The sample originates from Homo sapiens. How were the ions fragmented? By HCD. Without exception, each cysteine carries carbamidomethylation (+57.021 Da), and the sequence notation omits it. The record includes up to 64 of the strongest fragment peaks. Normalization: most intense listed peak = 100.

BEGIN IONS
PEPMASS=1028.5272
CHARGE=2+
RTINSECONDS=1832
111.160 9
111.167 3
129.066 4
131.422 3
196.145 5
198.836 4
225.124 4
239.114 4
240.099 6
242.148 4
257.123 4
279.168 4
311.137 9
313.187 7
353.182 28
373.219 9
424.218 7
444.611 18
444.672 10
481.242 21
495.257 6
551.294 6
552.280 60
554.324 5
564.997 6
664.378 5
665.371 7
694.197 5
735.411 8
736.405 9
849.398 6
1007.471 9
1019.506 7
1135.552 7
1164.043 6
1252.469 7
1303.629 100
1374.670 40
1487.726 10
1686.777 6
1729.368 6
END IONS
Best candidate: QLQQALAPAQASSNSSTPTR
Match confidence: 90%
Mods: none; Monoisotopic mass: 2055.0345 Da; Mass error: +2.6 ppm; Share of listed intensity explained: 73%; Bond coverage: 8 of 19; Protein: Golgin subfamily A member 4 (GOLGA4, Q13439); Observed mass: 2055.040 Da
Assigned peaks: {"373.219": "y3", "849.398": "y8", "1007.471": "y10", "1135.552": "y11", "1303.629": "y13", "1374.670": "y14", "1487.726": "y15", "242.148": "b2", "225.124": "b2-NH3", "353.182": "b3-NH3", "481.242": "b4-NH3", "551.294": "b5-H2O", "552.280": "b5-NH3", "664.378": "b6-H2O", "665.371": "b6-NH3", "735.411": "b7-H2O", "736.405": "b7-NH3", "1019.506": "p-H2O²⁺", "257.123": "int. QQ", "313.187": "int. QAL"}